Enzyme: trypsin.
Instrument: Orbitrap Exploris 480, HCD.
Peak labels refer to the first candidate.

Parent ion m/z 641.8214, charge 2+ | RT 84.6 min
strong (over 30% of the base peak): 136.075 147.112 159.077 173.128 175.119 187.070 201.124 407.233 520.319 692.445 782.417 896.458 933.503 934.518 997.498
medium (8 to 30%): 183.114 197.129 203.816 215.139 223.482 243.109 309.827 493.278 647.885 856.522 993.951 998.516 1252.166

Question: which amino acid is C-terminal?
K (lysine).

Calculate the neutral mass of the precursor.
It comes to 1281.628 Da, via (m/z − 1.00728) × 2.

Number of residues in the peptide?
Its length is 11 residues.

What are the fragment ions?
147.112 y1+, 159.077 a2+, 173.128 int(VT-CO), 183.114 int(VT-H2O), 187.070 b2+, 201.124 int(VT), 407.233 y3+, 520.319 y4+, 782.417 y6+, 896.458 y7+, 933.503 y8-CH4SO+, 997.498 y8+

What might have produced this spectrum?
GEVTNDFIM(+15.99)LK 99%

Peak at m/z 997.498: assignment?
m/z 997.498: y8+, the last 8 residues (TNDFIMLK), charge 1+.